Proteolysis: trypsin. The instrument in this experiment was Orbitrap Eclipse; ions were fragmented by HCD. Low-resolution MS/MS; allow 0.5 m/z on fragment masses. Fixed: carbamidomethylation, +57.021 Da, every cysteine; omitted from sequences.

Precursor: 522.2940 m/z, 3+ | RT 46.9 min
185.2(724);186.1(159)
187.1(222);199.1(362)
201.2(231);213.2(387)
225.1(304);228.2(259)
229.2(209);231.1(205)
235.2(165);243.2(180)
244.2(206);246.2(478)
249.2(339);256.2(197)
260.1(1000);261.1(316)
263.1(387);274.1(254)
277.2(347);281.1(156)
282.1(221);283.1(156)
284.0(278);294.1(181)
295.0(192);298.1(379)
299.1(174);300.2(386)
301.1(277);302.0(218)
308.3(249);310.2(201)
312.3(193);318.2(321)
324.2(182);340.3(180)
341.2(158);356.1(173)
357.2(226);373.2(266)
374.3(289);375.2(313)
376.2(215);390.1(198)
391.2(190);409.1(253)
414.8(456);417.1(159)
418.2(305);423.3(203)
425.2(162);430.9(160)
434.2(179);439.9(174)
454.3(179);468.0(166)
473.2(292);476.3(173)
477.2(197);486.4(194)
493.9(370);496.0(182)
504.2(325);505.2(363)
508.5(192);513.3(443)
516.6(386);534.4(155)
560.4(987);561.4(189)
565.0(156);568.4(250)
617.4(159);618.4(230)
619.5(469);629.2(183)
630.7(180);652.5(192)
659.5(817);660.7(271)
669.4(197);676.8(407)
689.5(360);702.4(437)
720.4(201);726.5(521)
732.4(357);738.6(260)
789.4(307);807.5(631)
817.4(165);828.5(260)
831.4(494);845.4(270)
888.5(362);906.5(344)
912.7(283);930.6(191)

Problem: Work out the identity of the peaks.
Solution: 374.3 -> y3, 560.4 -> y5, 659.5 -> y6, 423.3 -> y8²⁺, 565.0 -> y11²⁺, 676.8 -> y13²⁺, 726.5 -> y14²⁺, 213.2 -> b2, 300.2 -> b3, 534.4 -> b5, 720.4 -> b7, 807.5 -> b8, 906.5 -> b9, 243.2 -> y2-H2O, 244.2 -> y2-NH3, 185.2 -> a2, 561.4 -> y5 iso1, 660.7 -> y6 iso1

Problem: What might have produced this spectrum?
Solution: IVSHPADSVVSVLNK (0.99)

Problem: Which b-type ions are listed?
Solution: b2, b3, b5, b7, b8 and b9.

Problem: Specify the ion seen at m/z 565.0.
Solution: The peak at m/z 565.0 is the ion y11²⁺, which here means the last 11 residues (PADSVVSVLNK), charge 2+.

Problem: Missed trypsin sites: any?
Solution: There are none.